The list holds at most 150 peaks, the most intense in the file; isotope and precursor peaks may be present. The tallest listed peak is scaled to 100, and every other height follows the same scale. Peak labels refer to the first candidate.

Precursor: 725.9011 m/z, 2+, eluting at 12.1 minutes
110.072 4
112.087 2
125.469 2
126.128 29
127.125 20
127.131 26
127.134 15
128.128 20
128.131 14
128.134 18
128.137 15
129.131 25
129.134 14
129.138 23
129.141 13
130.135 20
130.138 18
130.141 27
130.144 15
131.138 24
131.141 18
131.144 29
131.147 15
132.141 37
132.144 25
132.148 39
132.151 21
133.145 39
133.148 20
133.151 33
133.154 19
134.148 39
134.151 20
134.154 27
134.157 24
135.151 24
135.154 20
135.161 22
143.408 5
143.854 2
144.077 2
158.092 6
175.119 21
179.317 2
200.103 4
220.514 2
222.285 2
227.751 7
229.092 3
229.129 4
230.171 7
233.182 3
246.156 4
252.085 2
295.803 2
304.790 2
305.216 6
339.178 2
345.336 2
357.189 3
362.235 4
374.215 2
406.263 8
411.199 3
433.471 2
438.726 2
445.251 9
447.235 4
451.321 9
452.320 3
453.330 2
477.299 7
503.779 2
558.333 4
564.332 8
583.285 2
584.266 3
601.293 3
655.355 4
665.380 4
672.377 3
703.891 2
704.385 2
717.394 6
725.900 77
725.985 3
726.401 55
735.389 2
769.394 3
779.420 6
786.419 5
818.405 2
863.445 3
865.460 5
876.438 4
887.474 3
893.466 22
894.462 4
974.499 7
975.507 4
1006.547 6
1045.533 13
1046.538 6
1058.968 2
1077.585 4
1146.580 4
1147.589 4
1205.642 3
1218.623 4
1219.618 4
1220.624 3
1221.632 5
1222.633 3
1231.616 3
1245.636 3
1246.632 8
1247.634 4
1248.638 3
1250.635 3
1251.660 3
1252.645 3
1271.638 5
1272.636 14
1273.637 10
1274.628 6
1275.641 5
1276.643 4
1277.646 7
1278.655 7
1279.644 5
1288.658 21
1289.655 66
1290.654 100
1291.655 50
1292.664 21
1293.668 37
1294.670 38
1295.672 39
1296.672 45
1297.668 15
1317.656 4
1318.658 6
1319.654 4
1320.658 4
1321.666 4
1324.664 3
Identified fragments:
y1 175.119
y2 246.156
y3 374.215
y4 445.251
y5 558.333
y6 672.377
y7 786.419
y8 887.474
y9 974.499
y10 1045.533
b1 406.263
b2 477.299
b3 564.332
b4 665.380
b5 779.420
b6 893.466
b7 1006.547
b8 1077.585
b9 1205.642
y1-NH3 158.092
y2-NH3 229.129
y3-NH3 357.189
y6-NH3 655.355
y7-NH3 769.394
b6-NH3 876.438
p-NH3 2+ 717.394
p 2+ 725.900
Imm-R-NH3 112.087
cleaved tag 305.216
reporter ion 126.128
reporter ion 127.125
reporter ion 127.131
reporter ion 127.134
reporter ion 128.128
reporter ion 128.131
reporter ion 128.134
reporter ion 128.137
reporter ion 129.131
reporter ion 129.134
reporter ion 129.138
reporter ion 129.141
reporter ion 130.135
reporter ion 130.138
reporter ion 130.141
reporter ion 130.144
reporter ion 131.138
reporter ion 131.141
reporter ion 131.144
reporter ion 131.147
reporter ion 132.141
reporter ion 132.144
reporter ion 132.148
reporter ion 132.151
reporter ion 133.145
reporter ion 133.148
reporter ion 133.151
reporter ion 133.154
reporter ion 134.148
reporter ion 134.151
reporter ion 134.154
reporter ion 134.157
reporter ion 135.151
reporter ion 135.154
reporter ion 135.161
p 2+ isotope 726.401
b6 isotope 894.462
y9 isotope 975.507
y10 isotope 1046.538
ID: (+304.21)-TASTNNIAQAR
Conf.: 0.99
Molecular formula: C53[13C]7H104N18[15N]2O21 | Monoisotopic mass: 1449.7860 Da | Precursor mass error: +1.1 ppm | Matched intensity: 62% | Bond coverage: 10 of 10 | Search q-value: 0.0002 | From protein: Guanine nucleotide-binding protein G(I)/G(S)/G(O) subunit gamma-12 (GNG12, Q9UBI6) | Protein positions: 5-15 | Observed mass: 1449.788 Da | Residues the ladder does not order: none

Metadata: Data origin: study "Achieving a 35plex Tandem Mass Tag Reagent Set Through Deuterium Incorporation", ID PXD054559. In terms of species, the sample is from Homo sapiens. Sample details: material: cells. The protease here was trypsin. Fragmented using HCD.